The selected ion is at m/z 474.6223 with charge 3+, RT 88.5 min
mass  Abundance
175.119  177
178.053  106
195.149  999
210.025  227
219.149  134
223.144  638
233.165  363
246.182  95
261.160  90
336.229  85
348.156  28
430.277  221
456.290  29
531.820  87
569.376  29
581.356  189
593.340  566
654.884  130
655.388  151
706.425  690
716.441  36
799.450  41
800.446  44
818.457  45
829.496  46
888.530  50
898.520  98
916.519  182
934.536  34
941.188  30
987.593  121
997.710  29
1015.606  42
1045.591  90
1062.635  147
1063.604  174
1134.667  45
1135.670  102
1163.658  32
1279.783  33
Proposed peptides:
  IFVSLRLPYSVK, near certain
PTMs: none; Molecular formula: C69H112N16O16; Calculated mass: 1420.8442 Da; Matched intensity: 31%; Neutral mass: 1420.845 Da
Interpreted peaks: a2 = 233.165, y2 = 246.182, b2 = 261.160, int PYS = 348.156, y9²⁺ = 531.820, y10²⁺ = 581.356, y11²⁺ = 654.884, y11²⁺ 13C = 655.388, y6 = 706.425, b6 = 716.441, y9 = 1062.635

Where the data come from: The sample analysed here came from Salmo salar. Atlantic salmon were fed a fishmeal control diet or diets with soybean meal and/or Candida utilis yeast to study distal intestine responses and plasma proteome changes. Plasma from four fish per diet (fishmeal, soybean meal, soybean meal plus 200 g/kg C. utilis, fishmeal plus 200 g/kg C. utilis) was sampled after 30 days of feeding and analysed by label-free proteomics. enzyme=trypsin. Analysis was carried out on Q Exactive.